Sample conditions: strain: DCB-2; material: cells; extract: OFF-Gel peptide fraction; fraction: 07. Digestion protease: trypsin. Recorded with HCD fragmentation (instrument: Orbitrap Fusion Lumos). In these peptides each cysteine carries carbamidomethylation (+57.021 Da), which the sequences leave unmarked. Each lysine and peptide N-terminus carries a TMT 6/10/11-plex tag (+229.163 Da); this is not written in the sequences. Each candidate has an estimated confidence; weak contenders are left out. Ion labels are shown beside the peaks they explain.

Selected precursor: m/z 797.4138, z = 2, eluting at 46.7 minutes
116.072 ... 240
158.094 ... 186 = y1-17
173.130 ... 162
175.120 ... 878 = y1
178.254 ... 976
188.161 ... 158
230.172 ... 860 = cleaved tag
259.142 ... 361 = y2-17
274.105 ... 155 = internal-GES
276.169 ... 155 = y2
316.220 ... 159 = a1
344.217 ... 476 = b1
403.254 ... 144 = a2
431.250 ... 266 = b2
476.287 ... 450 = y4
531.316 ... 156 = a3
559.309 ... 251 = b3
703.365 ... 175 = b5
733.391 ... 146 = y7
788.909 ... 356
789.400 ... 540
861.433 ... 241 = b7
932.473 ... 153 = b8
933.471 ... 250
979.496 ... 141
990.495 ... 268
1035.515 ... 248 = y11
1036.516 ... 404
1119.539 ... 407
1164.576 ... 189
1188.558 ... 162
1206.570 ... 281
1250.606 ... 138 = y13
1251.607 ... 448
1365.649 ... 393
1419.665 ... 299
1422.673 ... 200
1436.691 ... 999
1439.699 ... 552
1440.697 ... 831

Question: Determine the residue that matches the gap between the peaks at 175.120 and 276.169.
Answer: For a gap of 101.049, the match is threonine (T), with residue mass 101.048.

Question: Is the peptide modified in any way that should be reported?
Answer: No, none to report.

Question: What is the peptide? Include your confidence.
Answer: NSQGSSAAGESITR
Posterior probability: 0.99